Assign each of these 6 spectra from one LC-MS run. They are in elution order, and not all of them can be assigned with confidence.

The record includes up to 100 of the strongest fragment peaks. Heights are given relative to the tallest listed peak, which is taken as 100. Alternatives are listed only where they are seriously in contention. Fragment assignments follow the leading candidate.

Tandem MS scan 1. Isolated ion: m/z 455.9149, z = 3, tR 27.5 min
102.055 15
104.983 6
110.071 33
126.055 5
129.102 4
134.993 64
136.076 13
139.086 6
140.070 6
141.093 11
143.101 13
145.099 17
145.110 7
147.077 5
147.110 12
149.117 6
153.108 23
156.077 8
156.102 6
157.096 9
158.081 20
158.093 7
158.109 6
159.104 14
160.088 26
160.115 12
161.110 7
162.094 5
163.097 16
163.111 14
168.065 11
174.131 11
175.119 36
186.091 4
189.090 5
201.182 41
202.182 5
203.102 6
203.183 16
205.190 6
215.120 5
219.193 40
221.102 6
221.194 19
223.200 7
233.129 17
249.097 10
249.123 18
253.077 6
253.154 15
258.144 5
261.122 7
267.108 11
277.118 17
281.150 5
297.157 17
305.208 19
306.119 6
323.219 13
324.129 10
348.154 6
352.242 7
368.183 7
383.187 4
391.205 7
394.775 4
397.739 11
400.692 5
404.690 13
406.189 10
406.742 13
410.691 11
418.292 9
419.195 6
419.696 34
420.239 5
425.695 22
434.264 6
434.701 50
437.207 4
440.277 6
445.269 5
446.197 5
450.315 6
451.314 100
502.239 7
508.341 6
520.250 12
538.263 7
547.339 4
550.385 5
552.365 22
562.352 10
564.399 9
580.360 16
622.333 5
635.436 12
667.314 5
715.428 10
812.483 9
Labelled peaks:
| m/z | ion |
|---|---|
| 451.314 | y1 |
| 110.071 | H immonium |
| 580.360 | y2 |
| 102.055 | a1 |
| 520.250 | b5-H2O |
| 267.108 | b2 |
| 562.352 | y2-H2O |
| 249.097 | b2-H2O |
| 324.129 | b3 |
| 538.263 | b5 |
| 306.119 | b3-H2O |
| 667.314 | b6-H2O |
| 437.207 | b4 |
Peptide call: EHGLTFTEK(itraq8)
Match probability: 99%
Modifications: an iTRAQ 8-plex tag on K9 | Cleavages seen: 6 of 8 | Neutral mass: 1364.723 Da

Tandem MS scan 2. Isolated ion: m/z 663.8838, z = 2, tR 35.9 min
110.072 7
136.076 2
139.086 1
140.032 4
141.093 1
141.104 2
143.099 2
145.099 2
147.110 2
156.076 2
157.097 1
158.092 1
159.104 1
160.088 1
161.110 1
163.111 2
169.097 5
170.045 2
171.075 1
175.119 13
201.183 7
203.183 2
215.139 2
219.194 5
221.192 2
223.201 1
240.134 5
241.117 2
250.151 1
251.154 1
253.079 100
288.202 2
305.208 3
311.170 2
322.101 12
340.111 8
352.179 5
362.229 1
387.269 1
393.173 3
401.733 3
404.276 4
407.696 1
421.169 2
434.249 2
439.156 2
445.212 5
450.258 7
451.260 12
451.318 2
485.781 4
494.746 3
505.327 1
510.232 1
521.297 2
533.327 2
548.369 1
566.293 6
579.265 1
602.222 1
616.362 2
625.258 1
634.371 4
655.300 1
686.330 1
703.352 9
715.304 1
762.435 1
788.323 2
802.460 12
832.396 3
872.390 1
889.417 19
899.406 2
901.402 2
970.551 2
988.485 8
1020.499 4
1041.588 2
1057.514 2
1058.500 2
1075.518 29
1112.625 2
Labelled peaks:
| m/z | ion |
|---|---|
| 802.460 | b5 |
| 634.371 | b3 |
| 1112.625 | b9 |
| 215.139 | y2 |
| 970.551 | b7 |
| 533.327 | b2 |
| 1041.588 | b8 |
| 616.362 | b3-H2O |
| 505.327 | a2 |
Peptide call: (itraq8)-VETPAPAAAVP
Match probability: 90%
Modifications: an iTRAQ 8-plex tag on the N-terminus | Cleavages seen: 6 of 10 | Neutral mass: 1325.753 Da

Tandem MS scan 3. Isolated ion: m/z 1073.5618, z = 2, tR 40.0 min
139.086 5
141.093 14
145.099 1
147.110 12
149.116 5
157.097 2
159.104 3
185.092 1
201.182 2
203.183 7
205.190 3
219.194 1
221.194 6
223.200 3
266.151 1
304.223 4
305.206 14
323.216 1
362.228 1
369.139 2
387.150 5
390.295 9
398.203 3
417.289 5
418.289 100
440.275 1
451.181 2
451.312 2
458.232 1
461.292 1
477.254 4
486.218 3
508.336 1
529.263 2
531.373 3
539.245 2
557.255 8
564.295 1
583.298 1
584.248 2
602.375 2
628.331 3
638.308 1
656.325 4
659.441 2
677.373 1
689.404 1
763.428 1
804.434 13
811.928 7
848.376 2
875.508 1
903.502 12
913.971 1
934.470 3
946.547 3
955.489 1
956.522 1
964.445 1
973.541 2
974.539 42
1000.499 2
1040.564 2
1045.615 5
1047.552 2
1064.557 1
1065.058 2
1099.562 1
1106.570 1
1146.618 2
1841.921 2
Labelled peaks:
| m/z | ion |
|---|---|
| 477.254 | b2 |
| 934.470 | b6 |
| 451.312 | y1 |
| 1000.499 | y7 |
| 1047.552 | b7 |
| 1065.058 | precursor-NH3^2 |
| 1146.618 | b8 |
| 362.228 | b1 |
| 677.373 | b4 |
| 508.336 | y2 |
| 1064.557 | precursor-H2O^2 |
| 564.295 | b3 |
| 1099.562 | y8 |
Peptide call: (itraq8)-GDSLQEIVSSSC(cam)AGK(itraq8)
Match probability: 90%
Modifications: an iTRAQ 8-plex tag on the N-terminus, carbamidomethylation on C12 and an iTRAQ 8-plex tag on K15 | Cleavages seen: 9 of 14 | Neutral mass: 2145.109 Da

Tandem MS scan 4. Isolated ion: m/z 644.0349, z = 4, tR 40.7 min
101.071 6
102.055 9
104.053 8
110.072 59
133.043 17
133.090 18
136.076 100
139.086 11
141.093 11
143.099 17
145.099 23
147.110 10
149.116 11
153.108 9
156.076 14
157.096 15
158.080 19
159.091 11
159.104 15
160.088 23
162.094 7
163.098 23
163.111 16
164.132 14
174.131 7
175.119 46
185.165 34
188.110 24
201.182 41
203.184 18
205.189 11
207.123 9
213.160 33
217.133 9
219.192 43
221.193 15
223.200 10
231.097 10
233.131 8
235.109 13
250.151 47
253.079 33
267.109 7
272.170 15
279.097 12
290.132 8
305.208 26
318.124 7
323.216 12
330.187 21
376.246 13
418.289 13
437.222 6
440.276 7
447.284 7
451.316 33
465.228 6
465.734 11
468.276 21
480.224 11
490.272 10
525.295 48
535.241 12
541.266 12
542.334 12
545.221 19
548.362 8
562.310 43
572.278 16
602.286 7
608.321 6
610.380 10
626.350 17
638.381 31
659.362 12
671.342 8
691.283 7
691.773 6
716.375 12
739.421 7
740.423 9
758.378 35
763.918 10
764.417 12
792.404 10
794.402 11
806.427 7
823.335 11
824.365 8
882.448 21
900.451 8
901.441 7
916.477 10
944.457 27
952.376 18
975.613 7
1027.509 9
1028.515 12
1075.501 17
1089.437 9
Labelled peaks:
| m/z | ion |
|---|---|
| 136.076 | Y immonium |
| 110.072 | H immonium |
| 525.295 | b2 |
| 175.119 | y1 |
| 638.381 | b3 |
| 468.276 | b1 |
| 545.221 | y9^2 |
| 952.376 | y8 |
| 133.043 | C(cam) immonium |
| 535.241 | y5 |
| 823.335 | y7 |
| 610.380 | a3 |
| 916.477 | b5 |
| 102.055 | E immonium |
| 1089.437 | y9 |
| 691.283 | y11^2 |
| 440.276 | a1 |
| 101.071 | Q immonium |
Peptide call: (itraq8)-YGLYDFEYEHQ(deam)C(cam)QGTSDR
Match probability: 90%
Runners-up: (itraq8)-YGLYDFEYEHQC(cam)Q(deam)GTSDR, 5%
These differ only in where the modification sits.
Modifications: an iTRAQ 8-plex tag on the N-terminus, deamidation on Q11 and carbamidomethylation on C12 | Cleavages seen: 10 of 17 | Neutral mass: 2572.110 Da

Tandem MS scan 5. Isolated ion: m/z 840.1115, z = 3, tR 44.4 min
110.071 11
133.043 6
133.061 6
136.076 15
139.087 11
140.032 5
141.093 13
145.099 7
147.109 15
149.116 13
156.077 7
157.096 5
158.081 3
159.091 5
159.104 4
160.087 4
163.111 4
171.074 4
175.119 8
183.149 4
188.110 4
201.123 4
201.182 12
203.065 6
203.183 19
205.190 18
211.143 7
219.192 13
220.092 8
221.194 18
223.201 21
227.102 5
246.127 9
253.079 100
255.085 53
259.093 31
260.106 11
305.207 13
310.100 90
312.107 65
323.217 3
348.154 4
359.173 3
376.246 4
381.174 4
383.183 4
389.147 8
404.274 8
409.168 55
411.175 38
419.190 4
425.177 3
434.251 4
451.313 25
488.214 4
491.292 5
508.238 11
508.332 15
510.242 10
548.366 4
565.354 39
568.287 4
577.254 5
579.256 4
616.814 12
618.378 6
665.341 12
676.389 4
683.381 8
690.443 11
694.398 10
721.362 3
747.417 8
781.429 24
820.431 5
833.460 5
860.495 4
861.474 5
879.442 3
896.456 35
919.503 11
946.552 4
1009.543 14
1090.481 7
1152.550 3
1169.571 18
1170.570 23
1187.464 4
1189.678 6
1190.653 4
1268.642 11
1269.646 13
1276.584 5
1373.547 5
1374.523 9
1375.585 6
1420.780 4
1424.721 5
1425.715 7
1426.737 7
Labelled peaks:
| m/z | ion |
|---|---|
| 451.313 | y1 |
| 616.814 | y9^2 |
| 665.341 | y10^2 |
| 747.417 | b4 |
| 1189.678 | b8 |
| 133.043 | C(cam) immonium |
| 618.378 | b3 |
| 548.366 | y2 |
| 568.287 | y8^2 |
| 860.495 | b5 |
| 434.251 | b1 |
Peptide call: (itraq8)-ELAEITLDPPPN(deam)C(cam)SAGPK(itraq8)
Match probability: 35%
Runners-up: anything else, 65%
Neutral mass: 2517.313 Da

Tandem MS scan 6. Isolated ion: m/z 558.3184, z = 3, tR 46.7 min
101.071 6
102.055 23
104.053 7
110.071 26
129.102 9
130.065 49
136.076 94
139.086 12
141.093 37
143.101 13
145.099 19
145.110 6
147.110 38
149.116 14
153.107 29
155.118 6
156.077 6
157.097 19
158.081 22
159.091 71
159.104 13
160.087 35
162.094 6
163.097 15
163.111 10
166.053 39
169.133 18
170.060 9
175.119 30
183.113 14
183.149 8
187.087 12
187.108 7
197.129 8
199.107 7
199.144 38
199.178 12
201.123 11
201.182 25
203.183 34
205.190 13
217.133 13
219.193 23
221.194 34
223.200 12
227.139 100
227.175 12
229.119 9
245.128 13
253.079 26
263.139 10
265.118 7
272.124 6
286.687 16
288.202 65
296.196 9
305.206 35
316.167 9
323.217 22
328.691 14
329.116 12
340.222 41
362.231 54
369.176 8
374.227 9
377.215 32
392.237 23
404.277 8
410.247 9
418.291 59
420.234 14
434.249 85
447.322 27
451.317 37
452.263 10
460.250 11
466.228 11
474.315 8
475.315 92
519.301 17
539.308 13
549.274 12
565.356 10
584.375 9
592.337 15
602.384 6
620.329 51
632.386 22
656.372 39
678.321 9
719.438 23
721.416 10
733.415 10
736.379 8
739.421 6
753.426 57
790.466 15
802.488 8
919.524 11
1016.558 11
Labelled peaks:
| m/z | ion |
|---|---|
| 475.315 | b2 |
| 288.202 | y2 |
| 753.426 | y7 |
| 362.231 | b1 |
| 656.372 | y6 |
| 377.215 | y7^2 |
| 175.119 | y1 |
| 447.322 | a2 |
| 102.055 | E immonium |
| 719.438 | b4 |
| 790.466 | b5 |
| 328.691 | y6^2 |
| 460.250 | y4 |
| 466.228 | int(PPVGD) |
| 1016.558 | b7 |
| 919.524 | b6 |
| 316.167 | int(PFA) |
| 369.176 | int(PVGD) |
| 272.124 | int(VGD) |
Peptide call: (itraq8)-GIPFAEPPVGDLR at M+1
Match probability: 99%
Modifications: an iTRAQ 8-plex tag on the N-terminus | Cleavages seen: 9 of 12 | Neutral mass: 1671.933 Da (M+1 peak)

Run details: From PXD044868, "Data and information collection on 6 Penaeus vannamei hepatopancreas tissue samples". The material is from Penaeus vannamei. Sample conditions: material: hepatopancreas; treatment: white spot syndrome virus infection; time: 12 h post infection. The digestion used trypsin. Spectra from Q Exactive HF.